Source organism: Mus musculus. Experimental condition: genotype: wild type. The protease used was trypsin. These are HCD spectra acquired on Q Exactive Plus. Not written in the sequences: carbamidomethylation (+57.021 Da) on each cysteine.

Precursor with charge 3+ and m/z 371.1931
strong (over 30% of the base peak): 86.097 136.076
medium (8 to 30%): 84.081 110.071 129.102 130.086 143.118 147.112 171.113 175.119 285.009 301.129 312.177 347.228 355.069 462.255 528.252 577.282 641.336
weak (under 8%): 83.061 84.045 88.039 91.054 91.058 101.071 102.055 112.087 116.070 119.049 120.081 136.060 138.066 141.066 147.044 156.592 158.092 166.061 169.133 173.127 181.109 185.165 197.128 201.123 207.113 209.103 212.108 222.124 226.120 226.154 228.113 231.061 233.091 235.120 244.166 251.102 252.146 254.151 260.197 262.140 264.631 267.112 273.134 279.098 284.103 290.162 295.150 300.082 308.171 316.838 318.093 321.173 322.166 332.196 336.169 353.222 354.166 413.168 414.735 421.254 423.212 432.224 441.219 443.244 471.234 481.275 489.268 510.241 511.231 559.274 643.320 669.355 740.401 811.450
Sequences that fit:
  YHAVISEHR (confidence 99%)
Molecular formula: C49H74N16O14 | Theoretical neutral mass: 1110.5570 Da | Precursor error: +0.4 ppm | Bonds covered: 8 of 8 | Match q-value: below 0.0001 | Protein match: Coiled-coil domain-containing protein 127 (Ccdc127, Q3TC33) | Residues: 74-82 | Species: Mus musculus | Precursor neutral mass: 1110.557 Da
Annotated peaks: y1 175.119, y2 312.177, y2(2+) 156.592, y3 441.219, y4 528.252, y4(2+) 264.631, y5 641.336, y5(2+) 321.173, y6 740.401, y8(3+) 316.838, b2 301.129, b4 471.234, y1-NH3 158.092, y2-NH3 295.150, y3-H2O 423.212, y3-H2O(2+) 212.108, y4-H2O 510.241, a2 273.134, internal AV-CO 143.118, internal AV 171.113, internal IS-CO 173.127, internal HA-CO 181.109, internal IS 201.123, internal HA 209.103, internal HAV 308.171, internal HAVI 421.254, imm E-H2O 84.045, imm L/I 86.097, imm E 102.055, imm H 110.071, imm R-NH3 112.087, imm Y 136.076